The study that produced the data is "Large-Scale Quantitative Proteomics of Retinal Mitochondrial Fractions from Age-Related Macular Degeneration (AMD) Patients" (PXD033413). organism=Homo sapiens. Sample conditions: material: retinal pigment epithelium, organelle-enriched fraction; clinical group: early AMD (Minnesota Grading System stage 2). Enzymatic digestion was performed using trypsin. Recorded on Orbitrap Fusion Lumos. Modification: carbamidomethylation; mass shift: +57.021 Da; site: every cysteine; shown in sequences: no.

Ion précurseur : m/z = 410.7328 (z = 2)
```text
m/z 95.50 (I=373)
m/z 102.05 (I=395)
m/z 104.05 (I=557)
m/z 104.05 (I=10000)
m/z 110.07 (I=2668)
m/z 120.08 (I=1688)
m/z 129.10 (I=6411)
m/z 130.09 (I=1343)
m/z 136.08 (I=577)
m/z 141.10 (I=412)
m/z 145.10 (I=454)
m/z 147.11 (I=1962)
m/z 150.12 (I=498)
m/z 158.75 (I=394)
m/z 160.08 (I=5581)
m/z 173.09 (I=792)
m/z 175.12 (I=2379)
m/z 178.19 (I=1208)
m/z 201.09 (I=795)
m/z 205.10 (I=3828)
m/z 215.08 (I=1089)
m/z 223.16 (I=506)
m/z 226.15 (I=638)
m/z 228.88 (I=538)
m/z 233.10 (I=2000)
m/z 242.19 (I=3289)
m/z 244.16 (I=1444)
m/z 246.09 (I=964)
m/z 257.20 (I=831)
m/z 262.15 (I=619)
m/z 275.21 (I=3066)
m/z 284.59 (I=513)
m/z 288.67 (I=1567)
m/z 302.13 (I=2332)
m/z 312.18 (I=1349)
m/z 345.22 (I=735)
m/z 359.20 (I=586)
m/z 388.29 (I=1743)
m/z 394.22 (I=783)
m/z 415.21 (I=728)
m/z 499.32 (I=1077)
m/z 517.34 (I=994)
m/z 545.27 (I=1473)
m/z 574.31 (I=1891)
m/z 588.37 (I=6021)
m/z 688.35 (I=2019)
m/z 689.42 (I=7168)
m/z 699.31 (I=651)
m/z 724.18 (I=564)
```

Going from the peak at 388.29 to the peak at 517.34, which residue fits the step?
For a gap of 129.05, the match is glutamate (E), with residue mass 129.04.

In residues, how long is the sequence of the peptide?
7 residues.

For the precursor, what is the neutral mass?
A neutral mass of 819.451 Da follows from (m/z − 1.00728) × 2.

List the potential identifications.
1. MTAELKK | almost certain

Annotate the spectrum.
y1 at 147.11, y2 at 275.21, y3 at 388.29, y4 at 517.34, y5 at 588.37, y6 at 689.42, y6++ at 345.22, b2 at 233.10, y1-H2O at 129.10, y1-NH3 at 130.09, y2-H2O at 257.20, y4-H2O at 499.32, b2-H2O at 215.08, a2 at 205.10, internal TA-CO at 145.10, internal TA at 173.09, internal AE at 201.09, internal LK at 242.19, internal TAE at 302.13, immonium E at 102.05, immonium M at 104.05